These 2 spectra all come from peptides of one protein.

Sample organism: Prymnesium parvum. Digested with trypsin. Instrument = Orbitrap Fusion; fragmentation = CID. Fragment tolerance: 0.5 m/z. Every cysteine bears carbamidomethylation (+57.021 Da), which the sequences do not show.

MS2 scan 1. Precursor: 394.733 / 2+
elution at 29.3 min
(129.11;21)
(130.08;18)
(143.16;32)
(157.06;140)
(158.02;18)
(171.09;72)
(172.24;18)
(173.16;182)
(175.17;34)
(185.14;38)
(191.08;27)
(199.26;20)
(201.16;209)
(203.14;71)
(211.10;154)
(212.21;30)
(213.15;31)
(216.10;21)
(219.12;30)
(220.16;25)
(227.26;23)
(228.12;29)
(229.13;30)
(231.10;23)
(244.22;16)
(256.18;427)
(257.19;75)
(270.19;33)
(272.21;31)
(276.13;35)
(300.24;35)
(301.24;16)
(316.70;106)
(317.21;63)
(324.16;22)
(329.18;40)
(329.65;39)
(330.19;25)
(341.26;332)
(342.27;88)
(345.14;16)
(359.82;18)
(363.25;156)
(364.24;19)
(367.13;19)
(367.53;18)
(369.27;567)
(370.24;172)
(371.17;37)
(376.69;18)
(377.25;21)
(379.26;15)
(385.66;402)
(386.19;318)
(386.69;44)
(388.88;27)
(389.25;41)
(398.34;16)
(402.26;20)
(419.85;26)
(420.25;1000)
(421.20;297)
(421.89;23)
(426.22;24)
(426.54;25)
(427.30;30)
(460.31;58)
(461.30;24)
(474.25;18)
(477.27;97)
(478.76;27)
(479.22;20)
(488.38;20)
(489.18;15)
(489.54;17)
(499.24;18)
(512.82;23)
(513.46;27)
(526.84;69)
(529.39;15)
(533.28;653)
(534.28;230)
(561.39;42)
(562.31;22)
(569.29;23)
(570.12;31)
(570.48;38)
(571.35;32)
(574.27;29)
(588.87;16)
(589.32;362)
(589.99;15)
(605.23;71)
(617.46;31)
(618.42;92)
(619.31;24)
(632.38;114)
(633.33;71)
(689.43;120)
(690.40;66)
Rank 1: VGVLGSTR (almost certain)
Interpreted peaks:
* 420.25 = y4
* 533.28 = y5
* 369.27 = b4
* 256.18 = b3
* 385.66 = prec-H2O(2+)
* 421.20 = y4 iso1
* 534.28 = y5 iso1
* 370.24 = b4 iso1
* 363.25 = y3
* 211.10 = y4(2+)
* 157.06 = b2
* 689.43 = y7
* 632.38 = y6
* 316.70 = y6(2+)
* 690.40 = y7 iso1
* 276.13 = y2
* 175.17 = y1
* 426.22 = b5
* 129.11 = a2
* 364.24 = y3 iso1

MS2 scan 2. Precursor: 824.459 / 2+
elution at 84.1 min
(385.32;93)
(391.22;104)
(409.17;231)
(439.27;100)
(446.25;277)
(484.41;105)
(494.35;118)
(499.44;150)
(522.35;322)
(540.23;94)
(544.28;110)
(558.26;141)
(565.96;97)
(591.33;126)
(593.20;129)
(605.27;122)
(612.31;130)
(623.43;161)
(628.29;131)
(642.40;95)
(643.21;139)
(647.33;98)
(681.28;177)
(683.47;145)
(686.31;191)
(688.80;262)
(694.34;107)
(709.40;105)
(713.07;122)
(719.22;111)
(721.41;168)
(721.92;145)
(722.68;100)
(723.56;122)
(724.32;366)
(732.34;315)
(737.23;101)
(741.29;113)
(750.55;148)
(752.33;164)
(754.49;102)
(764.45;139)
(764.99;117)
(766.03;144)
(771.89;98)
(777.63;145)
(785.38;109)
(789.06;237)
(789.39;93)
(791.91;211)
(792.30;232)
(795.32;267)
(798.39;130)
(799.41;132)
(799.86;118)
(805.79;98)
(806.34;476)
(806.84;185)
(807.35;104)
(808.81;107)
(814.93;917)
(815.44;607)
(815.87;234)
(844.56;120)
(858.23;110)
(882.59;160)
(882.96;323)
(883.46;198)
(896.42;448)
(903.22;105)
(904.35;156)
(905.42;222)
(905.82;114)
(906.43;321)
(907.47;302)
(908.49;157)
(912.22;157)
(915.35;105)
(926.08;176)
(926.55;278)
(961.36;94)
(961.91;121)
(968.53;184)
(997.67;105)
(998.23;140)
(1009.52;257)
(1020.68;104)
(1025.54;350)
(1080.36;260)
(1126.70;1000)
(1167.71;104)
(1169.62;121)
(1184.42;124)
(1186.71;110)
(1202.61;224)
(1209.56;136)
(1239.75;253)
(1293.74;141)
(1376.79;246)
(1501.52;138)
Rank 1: ALSHITGGGLLENLPR (almost certain)
Interpreted peaks:
* 1126.70 = y11
* 815.44 = prec-H2O(2+)
* 1025.54 = y10
* 522.35 = b5
* 732.34 = y14(2+)
* 1239.75 = y12
* 1376.79 = y13 or b14
* 789.06 = y15(2+)
* 409.17 = b4
* 968.53 = y9
* 623.43 = b6
* 499.44 = y4
* 628.29 = y5
* 494.35 = a5
* 391.22 = b4-H2O
* 1020.68 = b11
* 385.32 = y3

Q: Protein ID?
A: ATP-grasp domain-containing protein (AB1Y20_020128, A0AB34JWF2).

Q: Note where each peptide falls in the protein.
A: VGVLGSTR (458-465), ALSHITGGGLLENLPR (902-917).

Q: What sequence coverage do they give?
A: A total of 24 of 1018 residues (2%).